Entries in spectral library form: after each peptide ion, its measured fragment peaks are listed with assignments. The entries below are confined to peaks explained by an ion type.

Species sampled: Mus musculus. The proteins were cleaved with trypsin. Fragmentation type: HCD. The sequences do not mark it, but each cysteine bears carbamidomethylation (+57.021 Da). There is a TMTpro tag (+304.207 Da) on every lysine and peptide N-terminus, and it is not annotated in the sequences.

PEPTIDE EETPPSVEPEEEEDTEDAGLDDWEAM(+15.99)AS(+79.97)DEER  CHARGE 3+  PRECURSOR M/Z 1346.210
175.119; 10 [y1] / 227.102; 11 [EP internal]
259.092; 6 [EE internal] / 304.161; 12 [y2]
356.145; 16 [EPE internal] / 381.213; 6 [PPSV internal]
433.204; 13 [y3] / 434.257; 14 [b1]
485.188; 10 [EPEE internal] / 510.256; 15 [PPSVE internal]
548.230; 7 [y4] / 563.299; 31 [b2]
614.230; 8 [PEEEE internal] / 617.252; 15 [y5-98]
636.351; 9 [a3] / 646.336; 14 [b3-18]
664.347; 96 [b3] / 688.289; 32 [y6-98]
715.231; 7 [y5] / 729.256; 12 [PEEEED internal]
835.324; 12 [y7-98] / 906.361; 30 [y8-98]
927.473; 9 [b6-18] / 933.301; 8 [y7]
945.485; 19 [b6] / 1004.338; 12 [y8]
1016.558; 5 [a7] / 1026.541; 11 [b7-18]
1035.406; 12 [y9-98] / 1044.552; 40 [b7]
1155.583; 7 [b8-18] / 1173.594; 100 [b8]
1221.484; 12 [y10-98] / 1319.462; 6 [y10]
1336.510; 7 [y11-98] / 1399.684; 7 [b10]
1451.538; 12 [y12-98] / 1621.646; 10 [y14-98]
1622.645; 11 [y14-98 M+1]
Confidence: almost certain, 99%

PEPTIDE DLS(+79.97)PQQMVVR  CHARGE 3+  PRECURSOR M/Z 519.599
175.119; 25 [y1] / 257.160; 10 [y2-17]
274.187; 14 [y2] / 305.214; 4 [tag ion]
356.229; 4 [y3-17] / 373.255; 27 [y3]
420.241; 46 [b1] / 429.236; 9 [y7(2+)]
504.296; 66 [y4] / 533.325; 10 [b2]
602.346; 31 [b3-98] / 615.328; 19 [y5-17]
632.354; 100 [y5] / 699.399; 7 [b4-98]
743.386; 55 [y6-17] / 760.412; 33 [y6]
827.457; 19 [b5-98]
Confidence: almost certain, 99%

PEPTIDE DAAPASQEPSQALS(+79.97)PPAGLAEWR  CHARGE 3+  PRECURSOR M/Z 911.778
175.119; 8 [y1] / 216.097; 10 [SQ internal]
295.140; 10 [PSQ-18 internal] / 313.150; 19 [PSQ internal]
361.198; 26 [y2] / 384.187; 16 [PASQ internal]
420.241; 11 [b1] / 450.239; 6 [y8(2+)]
490.240; 6 [y3] / 491.278; 14 [b2]
498.766; 26 [y9(2+)] / 513.230; 9 [PASQE internal]
533.277; 8 [y10-98(2+)] / 534.320; 9 [a3]
561.277; 10 [y4] / 562.315; 99 [b3]
589.819; 5 [y11-98(2+)] / 659.369; 4 [b4]
674.361; 4 [y5] / 730.405; 27 [b5]
731.383; 15 [y6] / 781.409; 16 [y15-98(2+)]
789.442; 4 [a6] / 799.425; 8 [b6-18]
802.420; 8 [y7] / 817.437; 19 [b6]
899.473; 33 [y8] / 927.485; 9 [b7-18]
945.495; 20 [b7] / 978.513; 5 [y9-18]
996.525; 100 [y9] / 1046.543; 9 [a8]
1056.524; 4 [b8-18] / 1065.547; 26 [y10-98]
1074.538; 86 [b8] / 1163.524; 8 [y10]
1178.630; 40 [y11-98] / 1249.668; 28 [y12-98]
1258.621; 4 [b10] / 1276.610; 5 [y11]
1377.726; 5 [y13-98] / 1457.716; 5 [b12]
1464.760; 8 [y14-98] / 1561.812; 27 [y15-98]
1639.820; 8 [b14-98] / 1659.785; 5 [y15]
Confidence: almost certain, 99%

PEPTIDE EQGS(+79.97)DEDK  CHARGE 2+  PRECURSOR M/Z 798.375
305.214; 6 [tag ion] / 406.261; 2 [a1]
434.257; 9 [b1] / 451.320; 14 [y1]
562.314; 6 [b2] / 566.347; 3 [y2]
619.335; 2 [b3] / 688.359; 3 [b4-98]
695.389; 6 [y3] / 749.387; 100 [p-98(2+)]
789.369; 2 [p-18(2+)] / 803.385; 5 [b5-98]
810.418; 3 [y4] / 879.438; 2 [y5-98]
901.359; 2 [b5] / 932.426; 2 [b6-98]
936.458; 5 [y6-98] / 1047.458; 5 [b7-98]
1064.519; 2 [y7-98] / 1145.435; 2 [b7]
Confidence: almost certain, 99%